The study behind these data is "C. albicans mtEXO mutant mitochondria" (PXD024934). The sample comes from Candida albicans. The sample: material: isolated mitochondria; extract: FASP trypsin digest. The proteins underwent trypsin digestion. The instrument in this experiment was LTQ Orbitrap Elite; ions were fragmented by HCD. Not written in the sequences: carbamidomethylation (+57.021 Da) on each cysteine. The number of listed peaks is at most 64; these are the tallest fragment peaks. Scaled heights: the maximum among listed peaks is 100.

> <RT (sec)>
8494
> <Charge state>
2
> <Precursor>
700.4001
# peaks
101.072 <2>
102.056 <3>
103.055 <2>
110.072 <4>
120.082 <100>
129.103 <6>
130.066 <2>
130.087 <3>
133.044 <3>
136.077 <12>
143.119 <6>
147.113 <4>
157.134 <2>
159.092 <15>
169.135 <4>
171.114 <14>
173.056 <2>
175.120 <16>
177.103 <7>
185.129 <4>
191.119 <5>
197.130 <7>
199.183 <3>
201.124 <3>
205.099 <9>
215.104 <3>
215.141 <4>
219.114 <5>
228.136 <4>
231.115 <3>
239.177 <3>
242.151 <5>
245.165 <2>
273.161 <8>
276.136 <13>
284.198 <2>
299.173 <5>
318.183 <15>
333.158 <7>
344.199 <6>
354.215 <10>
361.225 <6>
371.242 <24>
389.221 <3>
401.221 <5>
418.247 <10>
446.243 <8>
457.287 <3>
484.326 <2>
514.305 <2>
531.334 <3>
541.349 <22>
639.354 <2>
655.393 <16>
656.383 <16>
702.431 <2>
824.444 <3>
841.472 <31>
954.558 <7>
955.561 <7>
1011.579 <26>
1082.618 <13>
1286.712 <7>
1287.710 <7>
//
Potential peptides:
1. IGFAGLWNGLPVR: 0.99
Modifications: none
Molecular formula: C67H102N18O15
Share of listed intensity explained: 76%
Protein match: Mitochondrial thiamine pyrophosphate carrier 1 (CAALFM_C209590CA, Q59YD1)
Residues: 296-308
Protein's organism: Candida albicans
Neutral mass: 1398.786 Da
What each peak is: 175.12 is y1 | 371.24 is y3 | 484.33 is y4 | 541.35 is y5 | 655.39 is y6 | 841.47 is y7 | 954.56 is y8 | 1011.58 is y9 | 1082.62 is y10 | 1286.71 is y12 | 171.11 is b2 | 318.18 is b3 | 389.22 is b4 | 446.24 is b5 | 354.22 is y3-NH3 | 824.44 is y7-NH3 | 143.12 is a2 | 361.23 is a4 | 418.25 is a5 | 169.14 is PV-CO internal | 177.10 is GF-CO internal | 191.12 is FA-CO internal | 197.13 is PV internal | 205.10 is GF internal | 219.11 is FA internal | 242.15 is AGL internal | 276.14 is GFA internal | 333.16 is GFAG internal | 120.08 is imm F | 159.09 is imm W | 955.56 is y8 isotope | 1287.71 is y12 isotope